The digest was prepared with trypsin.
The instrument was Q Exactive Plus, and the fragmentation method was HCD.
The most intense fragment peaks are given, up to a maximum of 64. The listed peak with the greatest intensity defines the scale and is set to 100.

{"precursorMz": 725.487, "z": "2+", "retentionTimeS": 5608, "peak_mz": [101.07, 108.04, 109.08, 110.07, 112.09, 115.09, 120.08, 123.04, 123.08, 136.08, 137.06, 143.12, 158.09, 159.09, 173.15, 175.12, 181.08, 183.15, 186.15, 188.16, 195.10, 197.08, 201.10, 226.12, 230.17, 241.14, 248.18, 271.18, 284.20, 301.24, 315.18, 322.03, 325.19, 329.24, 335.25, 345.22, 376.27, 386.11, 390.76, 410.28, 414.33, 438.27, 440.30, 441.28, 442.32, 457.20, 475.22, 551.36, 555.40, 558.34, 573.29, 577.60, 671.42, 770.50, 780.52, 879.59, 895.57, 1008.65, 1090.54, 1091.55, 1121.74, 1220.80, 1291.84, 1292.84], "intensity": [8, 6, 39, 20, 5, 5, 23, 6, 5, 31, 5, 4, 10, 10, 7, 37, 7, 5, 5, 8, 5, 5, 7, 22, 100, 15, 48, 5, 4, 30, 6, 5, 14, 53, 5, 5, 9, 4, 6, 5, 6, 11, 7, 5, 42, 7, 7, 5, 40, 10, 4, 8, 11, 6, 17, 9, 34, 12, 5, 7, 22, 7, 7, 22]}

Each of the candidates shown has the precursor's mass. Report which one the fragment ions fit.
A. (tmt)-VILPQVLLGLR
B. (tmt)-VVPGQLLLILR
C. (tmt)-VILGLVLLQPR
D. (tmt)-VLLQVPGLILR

Select A ((tmt)-VILPQVLLGLR).

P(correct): 99%
Matched peaks:
cleaved tag	230.17
b1	329.24
b2	442.32
b3	555.40
y1	175.12
y8	895.57
a1	301.24
y10	1121.74
b5	780.52
internal PQV	325.19
y9	1008.65
internal LPQV	438.27
y1-NH3	158.09
b6	879.59
imm. Q	101.07
y4-H2O	440.30
a2	414.33
y4-NH3	441.28
imm. R-NH3	112.09
y3	345.22
y2-NH3	271.18
internal PQVLL	551.36
internal LLG	284.20